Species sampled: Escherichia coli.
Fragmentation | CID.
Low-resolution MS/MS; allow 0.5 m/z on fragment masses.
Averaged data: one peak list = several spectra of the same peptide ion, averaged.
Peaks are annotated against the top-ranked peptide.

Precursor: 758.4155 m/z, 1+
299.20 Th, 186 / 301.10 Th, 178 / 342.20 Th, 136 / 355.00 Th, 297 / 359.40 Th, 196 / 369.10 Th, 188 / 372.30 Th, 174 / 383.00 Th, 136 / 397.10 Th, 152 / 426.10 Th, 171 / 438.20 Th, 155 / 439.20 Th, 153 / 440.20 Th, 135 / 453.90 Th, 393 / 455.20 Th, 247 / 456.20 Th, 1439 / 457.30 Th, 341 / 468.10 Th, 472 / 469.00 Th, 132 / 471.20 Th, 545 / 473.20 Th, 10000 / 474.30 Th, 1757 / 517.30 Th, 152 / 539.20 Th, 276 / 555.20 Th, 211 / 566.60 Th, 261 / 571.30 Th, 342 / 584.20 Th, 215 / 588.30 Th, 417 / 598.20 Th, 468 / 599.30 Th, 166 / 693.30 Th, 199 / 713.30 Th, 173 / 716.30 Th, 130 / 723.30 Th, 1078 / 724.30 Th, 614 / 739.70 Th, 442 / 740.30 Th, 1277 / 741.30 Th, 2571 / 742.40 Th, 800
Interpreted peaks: 473.20 y4+, 456.20 y4-NH3+, 740.30 precursor-H2O+, 741.30 precursor-NH3+, 457.30 y4-NH3+ isotope, 474.30 y4+ isotope
Possible peptides: {"AVDNALR": 0.99}
Mods: none | Cleavages seen: 1 of 6 | Species: Escherichia coli